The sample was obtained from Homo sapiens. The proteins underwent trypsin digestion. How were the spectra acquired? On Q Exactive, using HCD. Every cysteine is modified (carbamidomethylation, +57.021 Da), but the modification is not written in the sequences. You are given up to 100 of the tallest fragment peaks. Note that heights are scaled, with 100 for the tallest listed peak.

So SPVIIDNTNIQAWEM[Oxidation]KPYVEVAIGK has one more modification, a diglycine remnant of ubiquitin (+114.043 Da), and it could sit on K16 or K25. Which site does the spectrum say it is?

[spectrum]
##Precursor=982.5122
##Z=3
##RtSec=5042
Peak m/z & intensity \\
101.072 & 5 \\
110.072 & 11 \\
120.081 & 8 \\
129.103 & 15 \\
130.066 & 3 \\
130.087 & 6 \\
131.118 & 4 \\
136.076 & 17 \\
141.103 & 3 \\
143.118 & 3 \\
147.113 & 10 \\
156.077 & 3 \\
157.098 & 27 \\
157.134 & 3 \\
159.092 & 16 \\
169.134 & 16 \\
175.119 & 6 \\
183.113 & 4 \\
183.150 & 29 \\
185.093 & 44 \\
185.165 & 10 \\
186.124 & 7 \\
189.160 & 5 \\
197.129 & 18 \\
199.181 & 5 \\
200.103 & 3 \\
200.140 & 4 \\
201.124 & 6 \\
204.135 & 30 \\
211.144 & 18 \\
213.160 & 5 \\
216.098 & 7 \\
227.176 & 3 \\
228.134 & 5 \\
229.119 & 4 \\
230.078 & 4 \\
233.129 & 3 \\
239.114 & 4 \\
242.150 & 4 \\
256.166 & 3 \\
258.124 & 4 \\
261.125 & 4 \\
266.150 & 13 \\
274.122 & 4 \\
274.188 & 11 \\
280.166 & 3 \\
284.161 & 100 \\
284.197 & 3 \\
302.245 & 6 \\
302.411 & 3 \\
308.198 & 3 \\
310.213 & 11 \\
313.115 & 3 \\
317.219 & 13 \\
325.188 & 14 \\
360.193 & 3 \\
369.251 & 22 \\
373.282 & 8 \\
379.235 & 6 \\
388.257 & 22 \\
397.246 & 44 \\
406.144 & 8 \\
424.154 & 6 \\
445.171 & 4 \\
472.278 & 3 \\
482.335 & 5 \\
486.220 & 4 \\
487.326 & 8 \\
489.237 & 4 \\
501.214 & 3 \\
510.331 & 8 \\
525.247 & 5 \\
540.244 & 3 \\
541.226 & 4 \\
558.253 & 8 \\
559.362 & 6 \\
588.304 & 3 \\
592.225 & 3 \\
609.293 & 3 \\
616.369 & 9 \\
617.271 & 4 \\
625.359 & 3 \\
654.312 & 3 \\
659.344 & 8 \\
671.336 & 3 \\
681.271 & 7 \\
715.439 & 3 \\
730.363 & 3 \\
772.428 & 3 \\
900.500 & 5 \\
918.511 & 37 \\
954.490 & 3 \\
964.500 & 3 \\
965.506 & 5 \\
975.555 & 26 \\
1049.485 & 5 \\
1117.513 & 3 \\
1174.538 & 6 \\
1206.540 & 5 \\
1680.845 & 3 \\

The modification is located at K16, i.e. SPVIIDNTNIQAWEM[Oxidation]K[GG]PYVEVAIGK. Ion(s) y(2) at 204.135, y(4) at 388.257 and y(9) at 975.555: match for K16, no match for K25.

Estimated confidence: very strong, 99%
Fragment assignments: [(284.161, "b(3)"), (185.093, "b(2)"), (397.246, "b(4)"), (204.135, "y(2)"), (157.098, "a(2)"), (975.555, "y(9)"), (388.257, "y(4)"), (369.251, "a(4)"), (197.129, "int(PV)"), (136.076, "immonium Y"), (169.134, "int(PV-CO)"), (159.092, "immonium W"), (129.103, "y(1)-H2O"), (317.219, "y(3)"), (266.150, "b(3)-H2O"), (310.213, "int(PVI)"), (185.165, "int(VI-CO)"), (147.113, "y(1)"), (616.369, "y(6)"), (510.331, "b(5)"), (487.326, "y(5)"), (659.344, "int(PYVEVA)"), (216.098, "int(NT)"), (186.124, "y(2)-H2O"), (130.087, "y(1)-NH3"), (201.124, "int(ID-CO)"), (379.235, "b(4)-H2O"), (101.072, "immonium Q"), (199.181, "int(II-CO)"), (213.160, "int(VI)"), (482.335, "a(5)"), (228.134, "int(NI)"), (258.124, "int(AW)"), (261.125, "int(PY)"), (200.140, "int(NI-CO)"), (242.150, "int(IQ)"), (445.171, "int(DNTN)"), (489.237, "int(PYVE)"), (230.078, "int(DN)"), (229.119, "int(ID)"), (233.129, "int(PY-CO)"), (588.304, "int(PYVEV)"), (200.103, "int(QA)"), (284.197, "int(VAI)"), (715.439, "y(7)"), (227.176, "int(II)"), (360.193, "int(PYV)"), (625.359, "b(6)"), (954.490, "b(9)"), (256.166, "a(3)")]